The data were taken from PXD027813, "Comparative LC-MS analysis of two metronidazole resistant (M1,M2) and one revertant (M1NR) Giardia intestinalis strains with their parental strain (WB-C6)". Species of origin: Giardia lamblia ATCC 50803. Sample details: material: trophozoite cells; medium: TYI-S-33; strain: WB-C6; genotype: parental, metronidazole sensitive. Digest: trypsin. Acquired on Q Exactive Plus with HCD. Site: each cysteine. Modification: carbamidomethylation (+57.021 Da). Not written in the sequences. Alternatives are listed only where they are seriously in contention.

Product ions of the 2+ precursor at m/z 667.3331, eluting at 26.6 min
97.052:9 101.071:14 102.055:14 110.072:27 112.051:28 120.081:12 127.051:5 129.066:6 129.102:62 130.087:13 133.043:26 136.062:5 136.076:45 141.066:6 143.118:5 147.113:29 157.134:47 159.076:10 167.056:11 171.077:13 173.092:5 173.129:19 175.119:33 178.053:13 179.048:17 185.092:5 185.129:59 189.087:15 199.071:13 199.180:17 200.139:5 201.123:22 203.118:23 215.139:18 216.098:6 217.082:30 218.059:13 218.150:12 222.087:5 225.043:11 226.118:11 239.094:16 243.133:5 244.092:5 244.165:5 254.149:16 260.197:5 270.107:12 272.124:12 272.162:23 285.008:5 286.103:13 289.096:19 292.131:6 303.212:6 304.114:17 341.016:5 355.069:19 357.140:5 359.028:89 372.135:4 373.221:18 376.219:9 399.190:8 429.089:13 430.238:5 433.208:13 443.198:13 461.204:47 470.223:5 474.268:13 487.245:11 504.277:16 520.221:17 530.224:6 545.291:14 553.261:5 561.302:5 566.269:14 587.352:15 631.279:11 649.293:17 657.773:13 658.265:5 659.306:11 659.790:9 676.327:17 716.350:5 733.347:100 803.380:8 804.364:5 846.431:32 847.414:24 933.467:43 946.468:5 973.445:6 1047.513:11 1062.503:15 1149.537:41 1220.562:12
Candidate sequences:
1) IASESLGGDQSAAK, 0.99
Molecular formula: C54H92N16O23
Bond coverage: 11 of 13
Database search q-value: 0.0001
Protein match: Uncharacterized protein (GL50803_0014054, A8BKV2)
Organism: Giardia intestinalis
Precursor neutral mass: 1332.652 Da
Order not fixed by the main ion series: G8-D9, S11-A12
Fragment matches:
| m/z | ion |
|---|---|
| 147.11 | y1 |
| 218.15 | y2 |
| 376.22 | y4 |
| 504.28 | y5 |
| 676.33 | y7 |
| 733.35 | y8 |
| 846.43 | y9 |
| 933.47 | y10 |
| 1062.50 | y11 |
| 1149.54 | y12 |
| 1220.56 | y13 |
| 185.13 | b2 |
| 272.16 | b3 |
| 129.10 | y1-H2O |
| 130.09 | y1-NH3 |
| 200.14 | y2-H2O |
| 201.12 | y2-NH3 |
| 487.25 | y5-NH3 |
| 659.31 | y7-NH3 |
| 566.27 | y12-H2O++ |
| 254.15 | b3-H2O |
| 470.22 | b5-H2O |
| 157.13 | a2 |
| 244.17 | a3 |
| 286.10 | internal-SES-H2O |
| 304.11 | internal-SES |
| 101.07 | imm(Q) |
| 102.06 | imm(E) |